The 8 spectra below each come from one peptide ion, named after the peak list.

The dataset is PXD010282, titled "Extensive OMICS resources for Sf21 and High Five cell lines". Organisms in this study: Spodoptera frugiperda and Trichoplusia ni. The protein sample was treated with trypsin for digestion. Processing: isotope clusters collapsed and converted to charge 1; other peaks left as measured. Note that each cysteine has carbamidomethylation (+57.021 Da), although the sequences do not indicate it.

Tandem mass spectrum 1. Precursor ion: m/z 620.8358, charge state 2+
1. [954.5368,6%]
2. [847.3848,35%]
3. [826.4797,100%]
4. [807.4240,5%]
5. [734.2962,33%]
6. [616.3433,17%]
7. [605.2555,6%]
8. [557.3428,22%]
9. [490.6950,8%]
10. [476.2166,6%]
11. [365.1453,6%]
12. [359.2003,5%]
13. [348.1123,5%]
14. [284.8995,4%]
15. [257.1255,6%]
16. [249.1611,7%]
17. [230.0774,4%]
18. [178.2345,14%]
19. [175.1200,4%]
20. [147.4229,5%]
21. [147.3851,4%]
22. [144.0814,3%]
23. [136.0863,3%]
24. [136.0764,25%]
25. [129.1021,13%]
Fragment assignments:
y1 +R: 175.1200
y3 +SP: 359.2003
y6 +SAV: 616.3433
y8 +PI: 826.4797
y9 +Q: 954.5368
Sequence: ASQQPISAVSPR
How sure: fairly confident, 90%
Lower-ranked matches: n/a
Modifications: none
Mass error: -0.1 ppm

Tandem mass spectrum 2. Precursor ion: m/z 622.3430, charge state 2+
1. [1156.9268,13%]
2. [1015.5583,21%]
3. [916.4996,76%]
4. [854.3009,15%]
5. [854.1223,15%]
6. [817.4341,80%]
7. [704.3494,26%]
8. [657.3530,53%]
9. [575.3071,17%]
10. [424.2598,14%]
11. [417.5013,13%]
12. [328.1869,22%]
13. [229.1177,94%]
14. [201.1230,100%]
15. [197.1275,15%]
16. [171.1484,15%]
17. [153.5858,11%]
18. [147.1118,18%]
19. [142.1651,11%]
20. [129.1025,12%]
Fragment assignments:
y1 +K: 147.1118
y5: 575.3071
y6 +E: 704.3494
y7 +I: 817.4341
y8 +V: 916.4996
y9 +V: 1015.5583
b2 +DI: 229.1177
b3 +V: 328.1869
y1-H2O: 129.1025
a2: 201.1230
Sequence: DIVVIEDALEK
How sure: confident, 99%
Lower-ranked matches: n/a
Modifications: none
Mass error: +0.6 ppm

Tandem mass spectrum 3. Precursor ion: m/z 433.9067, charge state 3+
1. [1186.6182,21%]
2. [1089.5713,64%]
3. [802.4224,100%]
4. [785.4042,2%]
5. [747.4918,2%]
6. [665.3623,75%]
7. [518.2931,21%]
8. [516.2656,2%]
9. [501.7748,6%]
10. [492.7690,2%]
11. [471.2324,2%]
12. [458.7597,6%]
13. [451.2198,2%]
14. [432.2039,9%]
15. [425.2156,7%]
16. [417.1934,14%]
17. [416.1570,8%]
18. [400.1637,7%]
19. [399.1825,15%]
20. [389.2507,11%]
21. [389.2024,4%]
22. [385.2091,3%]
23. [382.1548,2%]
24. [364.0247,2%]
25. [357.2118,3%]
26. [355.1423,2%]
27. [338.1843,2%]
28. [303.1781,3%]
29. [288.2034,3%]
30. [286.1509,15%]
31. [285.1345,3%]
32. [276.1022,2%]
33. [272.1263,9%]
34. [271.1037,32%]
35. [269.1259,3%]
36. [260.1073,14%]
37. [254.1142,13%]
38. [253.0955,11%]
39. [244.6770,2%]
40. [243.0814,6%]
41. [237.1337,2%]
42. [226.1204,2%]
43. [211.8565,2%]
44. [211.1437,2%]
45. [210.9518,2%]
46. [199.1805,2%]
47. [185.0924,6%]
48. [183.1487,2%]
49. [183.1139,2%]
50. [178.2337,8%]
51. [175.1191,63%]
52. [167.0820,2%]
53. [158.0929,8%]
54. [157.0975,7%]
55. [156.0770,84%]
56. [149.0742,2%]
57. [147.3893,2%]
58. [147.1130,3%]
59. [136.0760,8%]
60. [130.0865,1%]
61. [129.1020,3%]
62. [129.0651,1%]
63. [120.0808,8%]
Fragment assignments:
y1 +R: 175.1191
y2 +I: 288.2034
y3 +T: 389.2507
y4 +E: 518.2931
y5 +F: 665.3623
y6 +H: 802.4224
y8(2+) +SL: 501.7748
y9 +S: 1089.5713
y10 +P: 1186.6182
b2 +IP: 211.1437
b4 +SS: 385.2091
y1-NH3: 158.0929
y8-H2O(2+): 492.7690
a2: 183.1487
a4: 357.2118
internal PS-CO: 157.0975
internal PS-H2O: 167.0820
internal PS: 185.0924
internal PSS-H2O: 254.1142
internal PSS: 272.1263
internal HF: 285.1345
internal SLH: 338.1843
internal SSLH: 425.2156
imm. F: 120.0808
Sequence: IPSSLHFETIR
How sure: confident, 99%
Lower-ranked matches: n/a
Modifications: none
Mass error: -0.0 ppm

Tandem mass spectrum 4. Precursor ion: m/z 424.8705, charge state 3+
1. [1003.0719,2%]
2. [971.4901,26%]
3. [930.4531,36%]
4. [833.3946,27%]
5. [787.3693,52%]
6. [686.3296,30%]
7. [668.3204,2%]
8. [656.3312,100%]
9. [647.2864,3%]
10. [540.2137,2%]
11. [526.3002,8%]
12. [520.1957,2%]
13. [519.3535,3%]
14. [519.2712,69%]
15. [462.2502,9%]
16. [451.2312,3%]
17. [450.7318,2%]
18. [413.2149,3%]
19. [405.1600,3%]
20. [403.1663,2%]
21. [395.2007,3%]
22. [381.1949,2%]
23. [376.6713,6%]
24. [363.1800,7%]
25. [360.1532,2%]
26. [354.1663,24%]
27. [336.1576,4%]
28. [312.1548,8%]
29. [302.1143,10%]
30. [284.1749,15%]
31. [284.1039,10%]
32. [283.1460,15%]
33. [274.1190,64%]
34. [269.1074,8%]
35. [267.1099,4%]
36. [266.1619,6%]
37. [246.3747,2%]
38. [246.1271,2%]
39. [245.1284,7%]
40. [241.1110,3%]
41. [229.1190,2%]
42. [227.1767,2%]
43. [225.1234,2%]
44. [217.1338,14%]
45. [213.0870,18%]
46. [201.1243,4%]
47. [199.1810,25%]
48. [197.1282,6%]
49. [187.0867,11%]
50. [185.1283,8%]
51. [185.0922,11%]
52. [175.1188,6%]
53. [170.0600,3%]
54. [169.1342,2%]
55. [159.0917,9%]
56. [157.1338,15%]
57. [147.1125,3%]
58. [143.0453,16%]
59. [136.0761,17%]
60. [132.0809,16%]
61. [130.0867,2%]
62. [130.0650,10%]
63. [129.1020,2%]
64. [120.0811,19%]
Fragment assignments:
y1 +R: 175.1188
y3 +GM: 363.1800
y4 +V: 462.2502
y5 +G: 519.2712
y6 +H: 656.3312
y7 +M: 787.3693
y8(2+) +L: 450.7318
y9 +A: 971.4901
b2 +DW: 302.1143
b2-H2O: 284.1039
a2: 274.1190
internal AL-CO: 157.1338
internal AL: 185.1283
internal MH-CO: 241.1110
internal MH: 269.1074
imm. W: 159.0917
y8(2+) iso1: 451.2312
Sequence: DWALMHGVGMR
How sure: confident, 99%
Lower-ranked matches: n/a
Modifications: none
Mass error: -0.5 ppm

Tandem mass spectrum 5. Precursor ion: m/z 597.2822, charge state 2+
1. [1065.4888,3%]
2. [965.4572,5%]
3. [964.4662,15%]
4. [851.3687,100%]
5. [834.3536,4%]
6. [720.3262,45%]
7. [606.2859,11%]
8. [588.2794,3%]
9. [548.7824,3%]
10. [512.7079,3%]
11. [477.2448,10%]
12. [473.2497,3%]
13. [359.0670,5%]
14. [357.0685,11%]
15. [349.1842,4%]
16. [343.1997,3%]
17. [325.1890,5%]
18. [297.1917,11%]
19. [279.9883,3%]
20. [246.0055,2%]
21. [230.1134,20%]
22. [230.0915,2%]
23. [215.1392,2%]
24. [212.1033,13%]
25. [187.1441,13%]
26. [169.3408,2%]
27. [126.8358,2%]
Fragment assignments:
y3 +SSR: 349.1842
y4 +Q: 477.2448
y5 +E: 606.2859
y6 +N: 720.3262
y7 +M: 851.3687
y8 +I: 964.4662
y9 +T: 1065.4888
b3 +GAT: 230.1134
b4 +I: 343.1997
b6 +MN: 588.2794
y7-NH3: 834.3536
b3-H2O: 212.1033
b4-H2O: 325.1890
internal TI-CO: 187.1441
internal TI: 215.1392
Sequence: GATIMNEQSSR
How sure: confident, 99%
Lower-ranked matches: n/a
Modifications: none
Mass error: -0.7 ppm

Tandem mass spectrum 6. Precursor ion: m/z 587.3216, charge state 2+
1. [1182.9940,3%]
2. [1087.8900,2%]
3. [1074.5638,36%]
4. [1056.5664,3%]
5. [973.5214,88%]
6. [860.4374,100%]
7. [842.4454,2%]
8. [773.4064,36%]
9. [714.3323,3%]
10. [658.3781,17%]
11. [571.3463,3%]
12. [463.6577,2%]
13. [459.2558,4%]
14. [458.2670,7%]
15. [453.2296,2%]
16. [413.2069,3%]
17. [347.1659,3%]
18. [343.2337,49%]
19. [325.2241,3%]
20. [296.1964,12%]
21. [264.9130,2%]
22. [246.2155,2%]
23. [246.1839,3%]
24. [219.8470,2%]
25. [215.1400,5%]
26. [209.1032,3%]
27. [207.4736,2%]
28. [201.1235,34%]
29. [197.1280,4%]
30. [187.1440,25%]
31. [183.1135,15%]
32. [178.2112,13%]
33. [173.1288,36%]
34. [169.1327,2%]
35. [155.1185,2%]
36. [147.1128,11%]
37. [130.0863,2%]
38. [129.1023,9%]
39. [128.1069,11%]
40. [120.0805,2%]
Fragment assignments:
y1 +K: 147.1128
y2 +V: 246.1839
y3 +P: 343.2337
y4 +D: 458.2670
y5 +L: 571.3463
y6 +S: 658.3781
y7 +D: 773.4064
y8 +S: 860.4374
y9 +L: 973.5214
y10 +T: 1074.5638
b2 +VT: 201.1235
y1-H2O: 129.1023
y1-NH3: 130.0863
y3-H2O: 325.2241
y10-H2O: 1056.5664
b2-H2O: 183.1135
b3-H2O: 296.1964
a2: 173.1288
internal PV-CO: 169.1327
internal TL-CO: 187.1440
internal PV: 197.1280
internal TL: 215.1400
internal SLDP: 413.2069
Sequence: VTLSDSLDPVK
How sure: confident, 99%
Lower-ranked matches: n/a
Modifications: none
Mass error: -0.2 ppm

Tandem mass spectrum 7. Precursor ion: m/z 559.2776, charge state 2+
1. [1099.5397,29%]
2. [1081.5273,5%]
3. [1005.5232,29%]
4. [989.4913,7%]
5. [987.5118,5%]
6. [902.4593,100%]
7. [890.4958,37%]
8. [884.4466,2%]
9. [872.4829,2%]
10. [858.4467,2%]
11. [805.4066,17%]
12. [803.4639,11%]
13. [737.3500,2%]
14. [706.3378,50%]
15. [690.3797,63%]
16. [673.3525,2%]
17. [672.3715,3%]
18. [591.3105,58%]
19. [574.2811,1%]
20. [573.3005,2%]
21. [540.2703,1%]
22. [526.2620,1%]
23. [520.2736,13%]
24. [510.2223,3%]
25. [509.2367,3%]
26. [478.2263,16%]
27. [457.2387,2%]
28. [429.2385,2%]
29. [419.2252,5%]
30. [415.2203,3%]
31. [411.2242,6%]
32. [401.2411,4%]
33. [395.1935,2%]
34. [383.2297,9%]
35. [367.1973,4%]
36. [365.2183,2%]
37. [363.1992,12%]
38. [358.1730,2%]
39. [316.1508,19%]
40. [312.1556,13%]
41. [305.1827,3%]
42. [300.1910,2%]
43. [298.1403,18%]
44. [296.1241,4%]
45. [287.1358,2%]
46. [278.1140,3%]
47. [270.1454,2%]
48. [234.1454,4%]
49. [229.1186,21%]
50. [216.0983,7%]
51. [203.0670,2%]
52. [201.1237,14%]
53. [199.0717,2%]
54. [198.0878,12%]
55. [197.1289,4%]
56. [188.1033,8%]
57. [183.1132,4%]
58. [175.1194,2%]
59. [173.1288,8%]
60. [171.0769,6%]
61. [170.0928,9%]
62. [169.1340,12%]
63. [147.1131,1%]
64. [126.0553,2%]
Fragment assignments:
y1 +R: 175.1194
y3 +TS: 363.1992
y4 +D: 478.2263
y5 +I: 591.3105
y6 +D: 706.3378
y7 +V: 805.4066
y8 +P: 902.4593
y9 +S: 989.4913
b2 +QS: 216.0983
y5-H2O: 573.3005
y5-NH3: 574.2811
y8-H2O: 884.4466
b2-H2O: 198.0878
b2-NH3: 199.0717
b3-NH3: 296.1241
b4-NH3: 395.1935
b5-H2O: 509.2367
b5-NH3: 510.2223
b7-H2O: 737.3500
a2: 188.1033
internal PV-CO: 169.1340
internal PV: 197.1289
internal DI-CO: 201.1237
internal DI: 229.1186
internal PVD: 312.1556
internal PVDID: 540.2703
Sequence: QSPVDIDTSR
How sure: confident, 99%
Lower-ranked matches: n/a
Modifications: none
Mass error: -0.4 ppm

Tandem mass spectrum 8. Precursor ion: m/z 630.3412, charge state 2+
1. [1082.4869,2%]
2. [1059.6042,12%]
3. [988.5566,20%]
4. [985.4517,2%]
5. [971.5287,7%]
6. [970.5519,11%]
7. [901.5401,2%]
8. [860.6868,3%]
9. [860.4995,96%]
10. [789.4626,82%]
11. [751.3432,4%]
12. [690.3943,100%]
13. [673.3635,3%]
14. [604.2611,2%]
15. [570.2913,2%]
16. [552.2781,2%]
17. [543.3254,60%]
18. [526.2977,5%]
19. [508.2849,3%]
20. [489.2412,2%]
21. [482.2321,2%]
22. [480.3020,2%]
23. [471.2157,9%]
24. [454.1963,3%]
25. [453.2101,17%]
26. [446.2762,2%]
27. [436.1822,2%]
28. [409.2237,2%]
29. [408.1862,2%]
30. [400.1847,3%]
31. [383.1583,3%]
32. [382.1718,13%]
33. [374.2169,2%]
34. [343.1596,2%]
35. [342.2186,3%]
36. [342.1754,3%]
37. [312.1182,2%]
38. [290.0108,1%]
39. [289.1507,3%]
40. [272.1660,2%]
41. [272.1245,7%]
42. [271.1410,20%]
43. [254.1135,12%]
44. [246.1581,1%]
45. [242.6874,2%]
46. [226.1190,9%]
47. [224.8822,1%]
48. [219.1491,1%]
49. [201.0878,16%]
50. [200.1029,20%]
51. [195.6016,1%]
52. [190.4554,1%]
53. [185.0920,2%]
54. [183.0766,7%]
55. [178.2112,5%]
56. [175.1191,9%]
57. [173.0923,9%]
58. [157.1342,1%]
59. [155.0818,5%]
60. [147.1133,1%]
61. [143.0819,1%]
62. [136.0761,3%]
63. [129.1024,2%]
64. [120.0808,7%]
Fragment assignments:
y1 +R: 175.1191
y2 +A: 246.1581
y4 +SL: 446.2762
y5 +P: 543.3254
y6 +F: 690.3943
y7 +V: 789.4626
y8 +A: 860.4995
y9 +Q: 988.5566
y10 +A: 1059.6042
b2 +EA: 201.0878
b3 +A: 272.1245
b4 +Q: 400.1847
b5 +A: 471.2157
b6 +V: 570.2913
y3-NH3: 342.2186
y5-NH3: 526.2977
y6-NH3: 673.3635
y9-H2O: 970.5519
y9-NH3: 971.5287
b2-H2O: 183.0766
b3-H2O: 254.1135
b4-H2O: 382.1718
b4-NH3: 383.1583
b5-H2O: 453.2101
b5-NH3: 454.1963
b6-H2O: 552.2781
a2: 173.0923
internal AA: 143.0819
internal PS: 185.0920
internal AQ: 200.1029
internal AAQ: 271.1410
internal AAQA: 342.1754
imm. F: 120.0808
Sequence: EAAQAVFPSLAR
How sure: confident, 99%
Lower-ranked matches: n/a
Modifications: none
Mass error: +0.7 ppm